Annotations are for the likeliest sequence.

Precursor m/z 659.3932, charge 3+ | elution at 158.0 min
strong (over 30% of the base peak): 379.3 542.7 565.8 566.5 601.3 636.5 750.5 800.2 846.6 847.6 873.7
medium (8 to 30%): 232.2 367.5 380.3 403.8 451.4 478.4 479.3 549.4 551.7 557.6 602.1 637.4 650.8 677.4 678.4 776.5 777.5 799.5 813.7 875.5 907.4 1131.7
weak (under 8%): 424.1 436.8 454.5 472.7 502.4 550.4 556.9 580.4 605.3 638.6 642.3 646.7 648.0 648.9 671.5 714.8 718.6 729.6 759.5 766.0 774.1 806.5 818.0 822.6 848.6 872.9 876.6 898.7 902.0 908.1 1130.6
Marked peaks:
232.2 y2 +GR
379.3 y3 +F
478.4 y4 +V
549.4 y5 +A
677.4 y6 +Q
776.5 y7 +V
875.5 y8 +V
1130.6 y11 +PSA
565.8 y11(2+)
636.5 b3 +(tmtpro)-AFI
367.5 b4(2+) +P
846.6 b5 +L
551.7 b8(2+) +PSA
601.3 b9(2+) +V
650.8 b10(2+) +V
799.5 b13(2+) +QAV
759.5 y7-NH3
556.9 y11-H2O(2+)
718.6 y14-H2O(2+)
542.7 b8-H2O(2+)
380.3 y3 iso1
550.4 y5 iso1
637.4 b3 iso1
Peptide matches:
* (tmtpro)-AFIPLPSAVVQAVFGR (almost certain, 99%)
Modified residues: a TMTpro tag on the N-terminus
Formula: C88[13C]7H151N21[15N]2O22
Monoisotopic mass: 1975.1580 Da
Mass error: -0.1 ppm
Share of listed intensity explained: 42%
Cleavages seen: 10 of 15
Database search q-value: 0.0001
Protein match: Epimerase family protein SDR39U1 (SDR39U1, Q9NRG7)
Location: 240-255
Taxon: Homo sapiens

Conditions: Material from Homo sapiens was analysed. Conditions of this sample: strain: HEK293T; material: cultured cells; extract: AHA-labelled newly synthesized proteins, streptavidin enrichment. enzyme=trypsin. Instrument and fragmentation method: Orbitrap Fusion Lumos, CID. Expect fragment mass errors of up to 0.5 m/z.